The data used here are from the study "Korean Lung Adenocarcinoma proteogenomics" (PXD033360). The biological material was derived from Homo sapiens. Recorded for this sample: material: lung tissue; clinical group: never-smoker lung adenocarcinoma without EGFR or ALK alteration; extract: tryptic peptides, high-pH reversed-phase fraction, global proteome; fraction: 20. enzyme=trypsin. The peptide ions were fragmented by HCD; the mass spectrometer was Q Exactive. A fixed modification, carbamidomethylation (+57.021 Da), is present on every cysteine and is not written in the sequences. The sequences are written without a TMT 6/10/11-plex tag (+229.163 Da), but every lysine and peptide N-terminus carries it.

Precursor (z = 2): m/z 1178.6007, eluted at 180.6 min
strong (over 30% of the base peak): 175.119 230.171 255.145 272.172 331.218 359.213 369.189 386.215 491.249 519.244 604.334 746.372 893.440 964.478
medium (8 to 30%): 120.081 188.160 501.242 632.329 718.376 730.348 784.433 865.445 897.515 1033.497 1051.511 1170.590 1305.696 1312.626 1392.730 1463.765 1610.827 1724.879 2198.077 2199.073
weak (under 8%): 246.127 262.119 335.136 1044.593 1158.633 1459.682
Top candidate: ECINFASFNFLGLLDNPR (0.99)
PTMs: only the fixed ones
Elemental formula: C104[13C]4H163N26[15N]O30S
Intensity explained: 93%
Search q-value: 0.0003
Species: Homo sapiens
Measured neutral mass: 2355.187 Da
Residues whose order the peaks leave open: G12-L14
Fragment ions:
immonium F	120.08
y1	175.12
tag ion	230.17
y2-NH3	255.15
internal NF	262.12
y2	272.17
a1	331.22
b1	359.21
y3-NH3	369.19
y3	386.22
a2	491.25
y4	501.24
b2	519.24
a3	604.33
b3	632.33
a4	718.38
b4	746.37
y7	784.43
a5	865.45
b5	893.44
y8	897.52
b6	964.48
b7-H2O	1033.50
y9	1044.59
b7	1051.51
y10	1158.63
y11	1305.70
b9	1312.63
y12	1392.73
b10	1459.68
y13	1463.77
y14	1610.83
y15	1724.88